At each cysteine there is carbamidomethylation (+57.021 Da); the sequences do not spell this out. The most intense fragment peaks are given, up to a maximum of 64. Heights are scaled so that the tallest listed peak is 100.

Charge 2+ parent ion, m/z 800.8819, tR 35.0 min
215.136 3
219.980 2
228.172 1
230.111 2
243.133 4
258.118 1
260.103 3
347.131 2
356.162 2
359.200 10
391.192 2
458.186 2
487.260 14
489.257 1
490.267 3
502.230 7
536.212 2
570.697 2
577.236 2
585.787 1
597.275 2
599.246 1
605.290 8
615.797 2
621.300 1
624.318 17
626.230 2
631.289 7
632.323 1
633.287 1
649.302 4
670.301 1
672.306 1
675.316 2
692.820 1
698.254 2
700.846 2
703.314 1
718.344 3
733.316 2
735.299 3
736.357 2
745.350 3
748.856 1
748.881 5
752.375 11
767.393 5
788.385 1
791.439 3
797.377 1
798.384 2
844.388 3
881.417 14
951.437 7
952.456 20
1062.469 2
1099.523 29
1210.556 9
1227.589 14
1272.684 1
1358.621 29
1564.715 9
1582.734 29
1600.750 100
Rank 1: EIMQFAEQHGAPSR, probability 0.99
Mods: none
Molecular formula: C68H105N21O22S
Cleavages seen: 11 of 13
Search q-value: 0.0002
Protein match: protein-glutamine gamma-glutamyltransferase (LOC113065965, A0A6P6M999)
Observed mass: 1599.749 Da
Peak identities: a2 (215.136); b2 (243.133); internal MQ (260.103); b3-H2O (356.162); y3 (359.200); y5 (487.260); b4 (502.230); y11-H2O++ (605.290); a5 (621.300); y6 (624.318); b5-H2O (631.289); b5 (649.302); b12++ (670.301); b6-NH3 (703.314); y13++ (736.357); y7 (752.375); y8 (881.417); y9 (952.456); y10 (1099.523); y11-NH3 (1210.556); y11 (1227.589); y12 (1358.621); precursor (1600.750)

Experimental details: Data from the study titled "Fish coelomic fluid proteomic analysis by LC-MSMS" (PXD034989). Protein cleavage by trypsin. Acquired on timsTOF Pro.